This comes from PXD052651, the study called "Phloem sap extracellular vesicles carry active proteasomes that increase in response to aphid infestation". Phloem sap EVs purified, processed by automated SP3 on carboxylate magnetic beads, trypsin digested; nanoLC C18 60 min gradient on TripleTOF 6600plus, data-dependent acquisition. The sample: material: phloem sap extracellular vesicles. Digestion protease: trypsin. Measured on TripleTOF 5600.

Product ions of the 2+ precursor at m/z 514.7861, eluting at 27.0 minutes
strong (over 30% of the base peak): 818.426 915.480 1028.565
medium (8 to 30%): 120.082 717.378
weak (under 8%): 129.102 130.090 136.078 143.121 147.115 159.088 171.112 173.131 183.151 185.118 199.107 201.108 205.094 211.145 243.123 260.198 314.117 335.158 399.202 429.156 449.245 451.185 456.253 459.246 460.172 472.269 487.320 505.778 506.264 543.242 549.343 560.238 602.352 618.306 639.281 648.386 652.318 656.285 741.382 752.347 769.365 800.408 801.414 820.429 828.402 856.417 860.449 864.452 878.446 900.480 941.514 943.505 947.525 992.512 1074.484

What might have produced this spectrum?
{"LPTDDNLLK": "confident"}

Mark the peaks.
129.102 [y1-H2O], 147.115 [y1], 171.112 [internal PT-CO], 183.151 [a2], 199.107 [internal PT], 211.145 [b2], 260.198 [y2], 449.245 [y8-H2O(2+)], 487.320 [y4], 505.778 [prec-H2O(2+)], 506.264 [prec-NH3(2+)], 602.352 [y5], 656.285 [b6], 717.378 [y6], 741.382 [a7], 752.347 [b7-NH3], 769.365 [b7], 800.408 [y7-H2O], 818.426 [y7], 864.452 [b8-H2O], 915.480 [y8], 1028.565 [prec]

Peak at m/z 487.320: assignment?
The peak at m/z 487.320 is assigned to y4, which represents the last 4 residues (NLLK), charge 1+.

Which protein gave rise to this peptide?
Eukaryotic translation initiation factor 5A (E5676_scaffold134G001220, A0A5D3D8W1), residues 117 to 125.

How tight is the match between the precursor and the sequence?
The calculated m/z comes out at 514.7848, for an error of +2.6 ppm.

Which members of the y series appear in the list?
y1, y2, y4, y5, y6, y7 and y8.